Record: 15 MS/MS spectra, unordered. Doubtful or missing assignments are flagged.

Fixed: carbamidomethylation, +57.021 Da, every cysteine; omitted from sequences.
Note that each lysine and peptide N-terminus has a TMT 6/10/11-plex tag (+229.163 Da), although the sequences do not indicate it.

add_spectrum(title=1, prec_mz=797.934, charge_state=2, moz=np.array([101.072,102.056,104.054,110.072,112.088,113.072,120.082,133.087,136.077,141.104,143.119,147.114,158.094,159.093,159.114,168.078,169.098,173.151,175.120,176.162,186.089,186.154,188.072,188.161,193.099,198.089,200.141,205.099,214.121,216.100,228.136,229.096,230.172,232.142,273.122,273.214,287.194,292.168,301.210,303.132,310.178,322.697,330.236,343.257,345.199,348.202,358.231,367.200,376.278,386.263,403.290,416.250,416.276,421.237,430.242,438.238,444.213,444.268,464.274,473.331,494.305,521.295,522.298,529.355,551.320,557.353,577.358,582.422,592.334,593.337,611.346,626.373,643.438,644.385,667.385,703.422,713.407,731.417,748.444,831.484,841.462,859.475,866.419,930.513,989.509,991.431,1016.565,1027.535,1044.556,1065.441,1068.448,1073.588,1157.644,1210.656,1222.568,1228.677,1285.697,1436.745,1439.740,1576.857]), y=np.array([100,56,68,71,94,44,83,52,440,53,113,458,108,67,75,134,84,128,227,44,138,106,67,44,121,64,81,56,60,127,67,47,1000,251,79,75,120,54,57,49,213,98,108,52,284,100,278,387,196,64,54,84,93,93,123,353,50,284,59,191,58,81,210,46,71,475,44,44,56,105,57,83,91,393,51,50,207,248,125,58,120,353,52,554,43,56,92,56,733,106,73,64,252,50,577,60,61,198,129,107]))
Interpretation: not identified
Measured neutral mass: 1593.853 Da

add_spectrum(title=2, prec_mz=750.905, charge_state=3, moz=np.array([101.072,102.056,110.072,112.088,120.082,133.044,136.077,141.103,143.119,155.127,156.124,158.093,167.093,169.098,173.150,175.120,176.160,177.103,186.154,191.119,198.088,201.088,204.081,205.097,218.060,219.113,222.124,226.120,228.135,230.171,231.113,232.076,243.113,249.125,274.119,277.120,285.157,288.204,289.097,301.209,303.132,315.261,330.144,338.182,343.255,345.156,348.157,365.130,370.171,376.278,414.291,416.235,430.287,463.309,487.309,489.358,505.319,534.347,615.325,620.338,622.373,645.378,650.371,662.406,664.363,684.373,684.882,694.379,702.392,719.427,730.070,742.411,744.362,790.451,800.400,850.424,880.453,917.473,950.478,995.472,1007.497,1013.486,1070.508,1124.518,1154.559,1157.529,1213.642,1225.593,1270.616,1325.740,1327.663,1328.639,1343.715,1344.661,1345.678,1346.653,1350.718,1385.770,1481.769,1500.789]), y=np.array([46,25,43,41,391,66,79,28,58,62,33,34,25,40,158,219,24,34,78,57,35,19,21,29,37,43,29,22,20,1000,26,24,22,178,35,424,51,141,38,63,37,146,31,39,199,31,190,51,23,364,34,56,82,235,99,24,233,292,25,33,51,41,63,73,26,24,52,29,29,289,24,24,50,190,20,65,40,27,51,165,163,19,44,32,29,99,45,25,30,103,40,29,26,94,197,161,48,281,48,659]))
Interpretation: no confident match
Measured neutral mass: 2249.693 Da

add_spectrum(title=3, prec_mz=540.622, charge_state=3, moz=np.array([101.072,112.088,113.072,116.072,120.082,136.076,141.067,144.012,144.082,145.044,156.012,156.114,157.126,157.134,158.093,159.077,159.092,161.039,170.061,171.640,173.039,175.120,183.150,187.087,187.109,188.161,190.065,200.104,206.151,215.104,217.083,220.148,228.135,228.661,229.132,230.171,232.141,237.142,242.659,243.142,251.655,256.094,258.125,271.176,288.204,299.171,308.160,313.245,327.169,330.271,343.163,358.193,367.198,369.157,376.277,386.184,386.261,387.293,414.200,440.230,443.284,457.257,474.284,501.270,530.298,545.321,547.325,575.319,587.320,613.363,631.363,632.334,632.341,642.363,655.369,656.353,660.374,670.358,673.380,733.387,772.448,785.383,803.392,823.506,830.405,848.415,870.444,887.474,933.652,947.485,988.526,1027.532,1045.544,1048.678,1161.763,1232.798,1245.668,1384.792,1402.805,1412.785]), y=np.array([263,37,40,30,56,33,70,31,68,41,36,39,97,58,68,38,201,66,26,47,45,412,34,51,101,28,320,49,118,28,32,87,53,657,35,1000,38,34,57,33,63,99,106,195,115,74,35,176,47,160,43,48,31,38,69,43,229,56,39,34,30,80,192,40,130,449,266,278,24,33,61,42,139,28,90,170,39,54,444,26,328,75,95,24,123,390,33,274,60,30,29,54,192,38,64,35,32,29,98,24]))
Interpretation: no peptide assigned
Measured neutral mass: 1618.844 Da

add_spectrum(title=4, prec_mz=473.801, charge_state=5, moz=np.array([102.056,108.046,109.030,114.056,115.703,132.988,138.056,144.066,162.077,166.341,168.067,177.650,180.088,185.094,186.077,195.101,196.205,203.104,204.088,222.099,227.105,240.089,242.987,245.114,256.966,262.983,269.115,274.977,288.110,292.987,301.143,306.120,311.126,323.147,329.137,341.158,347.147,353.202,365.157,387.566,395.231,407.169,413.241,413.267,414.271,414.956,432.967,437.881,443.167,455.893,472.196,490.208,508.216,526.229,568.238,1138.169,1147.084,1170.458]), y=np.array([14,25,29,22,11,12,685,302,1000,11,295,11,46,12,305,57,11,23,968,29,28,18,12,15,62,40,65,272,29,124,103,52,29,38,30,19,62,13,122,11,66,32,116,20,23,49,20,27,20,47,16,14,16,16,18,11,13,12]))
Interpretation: unidentified
Measured neutral mass: 2363.969 Da

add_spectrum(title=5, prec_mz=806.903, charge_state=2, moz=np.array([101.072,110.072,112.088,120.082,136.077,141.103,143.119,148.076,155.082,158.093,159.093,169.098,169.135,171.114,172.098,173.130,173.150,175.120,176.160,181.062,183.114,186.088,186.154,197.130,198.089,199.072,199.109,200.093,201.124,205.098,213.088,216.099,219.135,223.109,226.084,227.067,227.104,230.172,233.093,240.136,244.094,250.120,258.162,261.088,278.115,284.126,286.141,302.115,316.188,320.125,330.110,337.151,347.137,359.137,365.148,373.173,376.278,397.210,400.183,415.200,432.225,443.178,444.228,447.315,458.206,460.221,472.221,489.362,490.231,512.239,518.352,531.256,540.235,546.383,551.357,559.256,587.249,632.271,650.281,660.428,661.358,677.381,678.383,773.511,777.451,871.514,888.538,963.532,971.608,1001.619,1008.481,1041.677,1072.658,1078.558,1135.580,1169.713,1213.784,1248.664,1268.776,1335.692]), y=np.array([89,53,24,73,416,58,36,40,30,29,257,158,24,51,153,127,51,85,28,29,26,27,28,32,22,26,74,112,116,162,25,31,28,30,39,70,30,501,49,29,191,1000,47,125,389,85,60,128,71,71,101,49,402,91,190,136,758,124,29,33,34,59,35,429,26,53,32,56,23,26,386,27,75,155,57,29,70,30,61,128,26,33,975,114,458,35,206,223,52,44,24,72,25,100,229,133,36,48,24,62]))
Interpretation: unknown
Measured neutral mass: 1611.791 Da

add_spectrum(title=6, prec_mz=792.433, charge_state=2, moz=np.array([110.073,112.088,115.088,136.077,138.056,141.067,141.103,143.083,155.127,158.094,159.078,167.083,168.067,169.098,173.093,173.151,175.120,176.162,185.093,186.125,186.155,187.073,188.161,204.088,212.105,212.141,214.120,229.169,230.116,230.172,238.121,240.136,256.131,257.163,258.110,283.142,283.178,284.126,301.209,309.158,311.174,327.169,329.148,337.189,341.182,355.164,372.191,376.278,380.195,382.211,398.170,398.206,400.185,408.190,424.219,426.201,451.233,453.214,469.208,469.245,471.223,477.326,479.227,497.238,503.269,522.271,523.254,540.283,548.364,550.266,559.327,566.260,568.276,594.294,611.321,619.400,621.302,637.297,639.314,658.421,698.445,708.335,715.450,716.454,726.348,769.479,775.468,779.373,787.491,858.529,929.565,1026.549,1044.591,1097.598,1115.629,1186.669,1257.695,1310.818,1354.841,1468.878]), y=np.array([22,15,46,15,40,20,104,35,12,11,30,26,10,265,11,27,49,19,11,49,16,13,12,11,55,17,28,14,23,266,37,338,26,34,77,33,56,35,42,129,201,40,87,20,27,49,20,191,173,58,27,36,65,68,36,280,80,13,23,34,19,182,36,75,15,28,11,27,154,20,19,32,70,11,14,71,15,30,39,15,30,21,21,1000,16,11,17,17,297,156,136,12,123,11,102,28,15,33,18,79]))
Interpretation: no peptide assigned
Measured neutral mass: 1582.851 Da

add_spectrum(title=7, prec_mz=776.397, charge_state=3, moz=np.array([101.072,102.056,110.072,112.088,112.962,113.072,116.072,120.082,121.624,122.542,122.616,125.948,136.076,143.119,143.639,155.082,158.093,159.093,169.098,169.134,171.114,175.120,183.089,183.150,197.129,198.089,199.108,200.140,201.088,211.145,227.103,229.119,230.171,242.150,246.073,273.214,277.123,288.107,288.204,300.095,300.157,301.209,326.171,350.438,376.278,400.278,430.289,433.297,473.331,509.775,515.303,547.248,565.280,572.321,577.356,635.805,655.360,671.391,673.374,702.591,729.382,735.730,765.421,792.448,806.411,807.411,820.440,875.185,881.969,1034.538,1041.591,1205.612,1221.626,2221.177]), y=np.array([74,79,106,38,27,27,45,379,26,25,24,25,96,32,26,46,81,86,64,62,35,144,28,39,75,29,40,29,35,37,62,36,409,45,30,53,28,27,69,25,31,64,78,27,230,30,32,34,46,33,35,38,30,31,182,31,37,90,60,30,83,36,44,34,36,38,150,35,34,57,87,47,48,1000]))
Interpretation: no confident match
Measured neutral mass: 2326.169 Da

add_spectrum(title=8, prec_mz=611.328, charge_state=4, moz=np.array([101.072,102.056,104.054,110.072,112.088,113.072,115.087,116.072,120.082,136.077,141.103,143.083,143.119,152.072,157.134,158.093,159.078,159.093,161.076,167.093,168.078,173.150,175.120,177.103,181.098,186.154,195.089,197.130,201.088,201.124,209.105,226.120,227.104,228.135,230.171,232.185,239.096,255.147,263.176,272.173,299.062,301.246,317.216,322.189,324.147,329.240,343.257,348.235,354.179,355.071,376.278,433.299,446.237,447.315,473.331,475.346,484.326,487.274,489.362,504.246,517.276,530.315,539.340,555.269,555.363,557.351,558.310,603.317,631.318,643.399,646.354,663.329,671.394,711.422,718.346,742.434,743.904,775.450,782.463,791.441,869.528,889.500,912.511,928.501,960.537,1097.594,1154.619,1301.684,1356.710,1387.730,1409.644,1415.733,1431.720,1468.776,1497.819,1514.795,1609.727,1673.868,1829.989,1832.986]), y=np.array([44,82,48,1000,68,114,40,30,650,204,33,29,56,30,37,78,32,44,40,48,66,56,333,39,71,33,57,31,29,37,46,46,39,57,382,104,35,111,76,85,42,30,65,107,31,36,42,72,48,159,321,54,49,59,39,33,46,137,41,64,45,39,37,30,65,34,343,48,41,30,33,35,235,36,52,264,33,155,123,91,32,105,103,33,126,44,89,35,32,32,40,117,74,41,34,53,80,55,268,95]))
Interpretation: no peptide assigned
Measured neutral mass: 2441.283 Da

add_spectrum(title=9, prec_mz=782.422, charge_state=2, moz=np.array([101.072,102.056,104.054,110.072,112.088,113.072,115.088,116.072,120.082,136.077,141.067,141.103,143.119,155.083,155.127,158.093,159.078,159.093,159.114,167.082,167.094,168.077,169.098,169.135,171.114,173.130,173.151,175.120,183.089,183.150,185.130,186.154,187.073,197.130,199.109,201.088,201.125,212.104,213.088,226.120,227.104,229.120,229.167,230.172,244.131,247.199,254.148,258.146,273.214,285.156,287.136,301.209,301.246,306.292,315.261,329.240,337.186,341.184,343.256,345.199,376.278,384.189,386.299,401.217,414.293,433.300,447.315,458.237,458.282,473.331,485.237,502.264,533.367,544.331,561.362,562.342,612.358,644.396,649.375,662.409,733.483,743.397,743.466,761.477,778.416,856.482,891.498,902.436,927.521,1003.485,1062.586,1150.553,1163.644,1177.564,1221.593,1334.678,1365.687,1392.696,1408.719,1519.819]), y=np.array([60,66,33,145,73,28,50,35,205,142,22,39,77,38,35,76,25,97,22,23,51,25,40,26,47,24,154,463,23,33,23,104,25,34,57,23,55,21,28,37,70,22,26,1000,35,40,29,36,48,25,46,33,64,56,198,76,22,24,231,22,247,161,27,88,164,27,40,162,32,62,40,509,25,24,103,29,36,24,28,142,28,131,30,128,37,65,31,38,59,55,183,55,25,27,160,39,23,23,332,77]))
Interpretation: IAFTVWDTPER
Conf.: highly likely
Backbone bonds with an ion: 8 of 10; From protein: Methyltransferase domain-containing protein (ubiE2, Q0K3Q3); Organism: Cupriavidus necator; Measured neutral mass: 1562.829 Da
Interpreted peaks:
m/z 102.056: imm(E)
m/z 112.088: imm(R-NH3)
m/z 120.082: imm(F)
m/z 158.093: y1-NH3
m/z 159.093: imm(W)
m/z 175.120: y1
m/z 230.172: cleaved tag
m/z 287.136: y2-NH3
m/z 315.261: a1
m/z 343.256: b1
m/z 384.189: y3-NH3
m/z 386.299: a2
m/z 401.217: y3
m/z 414.293: b2
m/z 485.237: y4-NH3
m/z 502.264: y4
m/z 533.367: a3
m/z 561.362: b3
m/z 644.396: b4-H2O
m/z 662.409: b4
m/z 733.483: a5
m/z 743.466: b5-H2O
m/z 761.477: b5
m/z 902.436: y7
m/z 1003.485: y8
m/z 1062.586: b7
m/z 1150.553: y9
m/z 1163.644: b8
m/z 1221.593: y10

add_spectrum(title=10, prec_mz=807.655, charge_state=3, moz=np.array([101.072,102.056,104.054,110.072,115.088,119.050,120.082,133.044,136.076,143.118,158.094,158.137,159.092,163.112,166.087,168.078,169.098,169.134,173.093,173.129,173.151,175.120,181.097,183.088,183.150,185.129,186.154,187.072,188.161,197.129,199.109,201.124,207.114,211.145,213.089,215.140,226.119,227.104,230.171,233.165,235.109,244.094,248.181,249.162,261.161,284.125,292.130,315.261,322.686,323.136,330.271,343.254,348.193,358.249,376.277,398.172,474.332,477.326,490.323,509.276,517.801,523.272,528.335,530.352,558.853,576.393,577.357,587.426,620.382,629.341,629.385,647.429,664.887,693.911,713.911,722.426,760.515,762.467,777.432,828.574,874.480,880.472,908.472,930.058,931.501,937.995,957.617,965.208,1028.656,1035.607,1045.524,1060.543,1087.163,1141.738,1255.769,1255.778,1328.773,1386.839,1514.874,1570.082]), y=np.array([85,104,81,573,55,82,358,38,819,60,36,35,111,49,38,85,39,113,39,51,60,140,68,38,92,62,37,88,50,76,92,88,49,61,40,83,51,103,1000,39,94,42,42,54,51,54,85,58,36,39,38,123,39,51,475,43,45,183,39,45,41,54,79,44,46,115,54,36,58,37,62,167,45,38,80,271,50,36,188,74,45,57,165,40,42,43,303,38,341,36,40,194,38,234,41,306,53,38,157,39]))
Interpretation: unidentified
Measured neutral mass: 2419.943 Da

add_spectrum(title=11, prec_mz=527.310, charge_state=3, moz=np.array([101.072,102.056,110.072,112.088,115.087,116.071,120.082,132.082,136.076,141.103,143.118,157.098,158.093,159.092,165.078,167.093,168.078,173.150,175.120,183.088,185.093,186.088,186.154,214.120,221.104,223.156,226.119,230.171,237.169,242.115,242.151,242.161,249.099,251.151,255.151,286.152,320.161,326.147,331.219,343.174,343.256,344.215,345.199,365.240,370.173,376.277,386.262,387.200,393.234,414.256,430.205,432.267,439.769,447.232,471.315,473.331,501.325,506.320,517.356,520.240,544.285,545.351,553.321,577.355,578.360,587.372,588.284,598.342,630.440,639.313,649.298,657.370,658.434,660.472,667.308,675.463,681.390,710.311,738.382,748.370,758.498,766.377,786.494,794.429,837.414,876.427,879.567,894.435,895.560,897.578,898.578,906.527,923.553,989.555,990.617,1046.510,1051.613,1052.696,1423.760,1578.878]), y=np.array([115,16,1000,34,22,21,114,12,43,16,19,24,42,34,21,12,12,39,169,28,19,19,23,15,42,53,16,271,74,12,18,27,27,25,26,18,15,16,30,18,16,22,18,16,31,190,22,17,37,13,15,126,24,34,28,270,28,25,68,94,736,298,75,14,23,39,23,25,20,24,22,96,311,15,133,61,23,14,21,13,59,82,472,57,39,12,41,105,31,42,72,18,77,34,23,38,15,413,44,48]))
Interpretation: TTILQHIPSGQR
Conf.: almost certain
Backbone bonds with an ion: 9 of 11; From protein: Argininosuccinate synthase (argG, Q0JY61); Organism: Cupriavidus necator; Measured neutral mass: 1578.908 Da
Interpreted peaks:
m/z 101.072: imm(Q)
m/z 110.072: imm(H)
m/z 112.088: imm(R-NH3)
m/z 157.098: PS-CO internal
m/z 158.093: y1-NH3
m/z 175.120: y1
m/z 185.093: PS internal
m/z 186.088: GQ internal
m/z 223.156: HI-CO internal
m/z 230.171: cleaved tag
m/z 242.115: PSG internal
m/z 242.151: LQ internal
m/z 251.151: HI internal
m/z 286.152: y2-NH3
m/z 331.219: b1
m/z 343.174: y3-NH3
m/z 370.173: PSGQ internal
m/z 414.256: b2-H2O
m/z 430.205: y4-NH3
m/z 432.267: b2
m/z 447.232: y4
m/z 517.356: a3
m/z 544.285: y5
m/z 545.351: b3
m/z 630.440: a4
m/z 657.370: y6
m/z 658.434: b4
m/z 758.498: a5
m/z 786.494: b5
m/z 794.429: y7
m/z 895.560: a6
m/z 906.527: b6-NH3
m/z 923.553: b6

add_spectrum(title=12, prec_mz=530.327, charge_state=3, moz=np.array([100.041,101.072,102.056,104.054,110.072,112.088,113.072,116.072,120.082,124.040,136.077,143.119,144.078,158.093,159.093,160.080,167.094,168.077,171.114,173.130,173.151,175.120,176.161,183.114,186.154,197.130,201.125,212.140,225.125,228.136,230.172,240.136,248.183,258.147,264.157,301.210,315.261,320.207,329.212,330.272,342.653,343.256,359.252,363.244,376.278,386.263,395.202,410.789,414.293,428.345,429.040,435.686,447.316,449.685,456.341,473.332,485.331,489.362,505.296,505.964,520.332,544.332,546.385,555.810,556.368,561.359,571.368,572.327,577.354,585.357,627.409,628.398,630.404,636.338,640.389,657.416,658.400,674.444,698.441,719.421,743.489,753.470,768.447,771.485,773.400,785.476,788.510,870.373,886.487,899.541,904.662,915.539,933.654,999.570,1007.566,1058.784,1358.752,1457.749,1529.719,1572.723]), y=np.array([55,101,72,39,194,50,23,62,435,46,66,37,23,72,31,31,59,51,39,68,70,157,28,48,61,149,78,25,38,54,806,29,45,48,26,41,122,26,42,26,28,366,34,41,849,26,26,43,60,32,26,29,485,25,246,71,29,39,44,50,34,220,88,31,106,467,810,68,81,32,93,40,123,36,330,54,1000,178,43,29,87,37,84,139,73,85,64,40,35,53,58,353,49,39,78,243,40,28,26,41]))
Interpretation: no peptide assigned
Measured neutral mass: 1587.959 Da

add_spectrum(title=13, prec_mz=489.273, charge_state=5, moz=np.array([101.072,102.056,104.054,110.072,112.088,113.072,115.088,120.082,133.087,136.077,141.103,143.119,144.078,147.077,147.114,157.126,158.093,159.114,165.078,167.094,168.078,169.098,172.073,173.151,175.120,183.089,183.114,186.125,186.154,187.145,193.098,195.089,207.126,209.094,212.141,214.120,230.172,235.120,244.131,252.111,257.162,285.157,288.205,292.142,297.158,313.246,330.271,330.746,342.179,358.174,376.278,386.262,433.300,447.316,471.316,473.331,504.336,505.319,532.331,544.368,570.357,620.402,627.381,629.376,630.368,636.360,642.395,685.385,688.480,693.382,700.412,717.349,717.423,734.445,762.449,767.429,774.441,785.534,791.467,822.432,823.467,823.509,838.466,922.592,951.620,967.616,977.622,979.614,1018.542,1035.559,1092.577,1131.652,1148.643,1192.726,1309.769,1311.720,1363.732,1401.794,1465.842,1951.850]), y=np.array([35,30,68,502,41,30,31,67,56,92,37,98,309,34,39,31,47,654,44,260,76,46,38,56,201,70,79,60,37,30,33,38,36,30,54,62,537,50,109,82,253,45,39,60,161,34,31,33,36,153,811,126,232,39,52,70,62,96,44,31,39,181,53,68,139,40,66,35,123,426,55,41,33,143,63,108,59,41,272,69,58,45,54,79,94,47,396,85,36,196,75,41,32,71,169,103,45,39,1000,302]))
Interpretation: no confident match
Measured neutral mass: 2441.329 Da

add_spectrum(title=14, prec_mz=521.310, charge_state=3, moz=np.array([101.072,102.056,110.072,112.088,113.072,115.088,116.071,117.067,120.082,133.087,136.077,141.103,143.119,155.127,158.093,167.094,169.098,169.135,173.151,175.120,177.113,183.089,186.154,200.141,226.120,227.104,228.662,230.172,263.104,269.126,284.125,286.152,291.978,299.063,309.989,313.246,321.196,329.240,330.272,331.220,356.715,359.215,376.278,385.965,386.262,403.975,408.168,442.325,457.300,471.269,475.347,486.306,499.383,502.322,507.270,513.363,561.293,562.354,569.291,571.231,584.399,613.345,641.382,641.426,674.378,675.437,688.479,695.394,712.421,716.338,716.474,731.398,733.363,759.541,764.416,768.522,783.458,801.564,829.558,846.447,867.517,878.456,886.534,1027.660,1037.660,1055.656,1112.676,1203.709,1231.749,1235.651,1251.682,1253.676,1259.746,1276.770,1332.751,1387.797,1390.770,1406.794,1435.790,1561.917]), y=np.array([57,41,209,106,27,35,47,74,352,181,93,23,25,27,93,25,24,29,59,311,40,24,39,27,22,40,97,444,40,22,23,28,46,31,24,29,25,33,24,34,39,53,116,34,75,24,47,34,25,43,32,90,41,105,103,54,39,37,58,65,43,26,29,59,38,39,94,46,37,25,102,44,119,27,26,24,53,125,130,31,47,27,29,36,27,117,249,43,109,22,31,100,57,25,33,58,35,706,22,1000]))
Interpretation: EKLPEGFQR
Conf.: highly likely
Backbone bonds with an ion: 7 of 8; From protein: Acetyl-coenzyme A carboxylase carboxyl transferase subunit beta (accD, Q0K8H8); Organism: Cupriavidus necator; Measured neutral mass: 1560.908 Da
Interpreted peaks:
m/z 101.072: imm(Q)
m/z 102.056: imm(E)
m/z 112.088: imm(R-NH3)
m/z 120.082: imm(F)
m/z 158.093: y1-NH3
m/z 175.120: y1
m/z 230.172: cleaved tag
m/z 284.125: PEG internal
m/z 286.152: y2-NH3
m/z 331.220: a1
m/z 359.215: b1
m/z 507.270: y4
m/z 688.479: a2
m/z 716.338: y6-NH3
m/z 716.474: b2
m/z 733.363: y6
m/z 801.564: a3
m/z 829.558: b3
m/z 846.447: y7
m/z 1027.660: a5
m/z 1055.656: b5
m/z 1112.676: b6
m/z 1203.709: y8
m/z 1231.749: a7
m/z 1259.746: b7
m/z 1387.797: b8
m/z 1561.917: prec

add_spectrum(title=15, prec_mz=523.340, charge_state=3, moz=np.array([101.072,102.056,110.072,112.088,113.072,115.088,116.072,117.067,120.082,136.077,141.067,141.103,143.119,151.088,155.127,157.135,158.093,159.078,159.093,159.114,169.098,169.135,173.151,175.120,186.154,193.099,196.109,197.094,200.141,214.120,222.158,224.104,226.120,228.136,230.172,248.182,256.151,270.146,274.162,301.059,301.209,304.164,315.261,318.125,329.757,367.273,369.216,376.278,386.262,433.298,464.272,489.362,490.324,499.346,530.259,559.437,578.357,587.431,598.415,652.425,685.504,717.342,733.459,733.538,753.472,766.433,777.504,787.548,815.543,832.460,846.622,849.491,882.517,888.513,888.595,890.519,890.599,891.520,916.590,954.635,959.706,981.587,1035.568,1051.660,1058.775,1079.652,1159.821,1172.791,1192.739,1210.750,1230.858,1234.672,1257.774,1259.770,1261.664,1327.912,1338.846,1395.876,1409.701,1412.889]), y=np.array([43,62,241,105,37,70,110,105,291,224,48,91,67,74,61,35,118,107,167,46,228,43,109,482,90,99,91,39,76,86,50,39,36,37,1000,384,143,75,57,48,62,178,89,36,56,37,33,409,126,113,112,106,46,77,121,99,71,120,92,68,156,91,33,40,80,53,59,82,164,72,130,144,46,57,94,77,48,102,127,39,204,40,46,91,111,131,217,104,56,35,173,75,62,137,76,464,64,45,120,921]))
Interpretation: KVETYLK
Conf.: highly likely
Backbone bonds with an ion: 6 of 6; From protein: Isocitrate dehydrogenase [NADP] (icd2, Q0JZW1); Organism: Cupriavidus necator; Measured neutral mass: 1566.998 Da
Interpreted peaks:
m/z 102.056: imm(E)
m/z 136.077: imm(Y)
m/z 230.172: cleaved tag
m/z 376.278: y1
m/z 489.362: y2
m/z 559.437: a1
m/z 587.431: b1
m/z 652.425: y3
m/z 753.472: y4
m/z 787.548: a3
m/z 815.543: b3
m/z 882.517: y5
m/z 888.595: a4
m/z 916.590: b4
m/z 981.587: y6
m/z 1051.660: a5
m/z 1079.652: b5
m/z 1192.739: b6

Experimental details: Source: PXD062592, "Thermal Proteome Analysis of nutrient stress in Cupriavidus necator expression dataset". Sample source (organism): Cupriavidus necator H16. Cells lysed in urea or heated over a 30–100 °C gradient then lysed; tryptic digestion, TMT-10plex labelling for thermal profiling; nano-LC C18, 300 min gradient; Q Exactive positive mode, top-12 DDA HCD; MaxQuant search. enzyme=trypsin. Instrument = Q Exactive. Where isotope peaks gave a fragment's charge, it was converted to its singly charged m/z.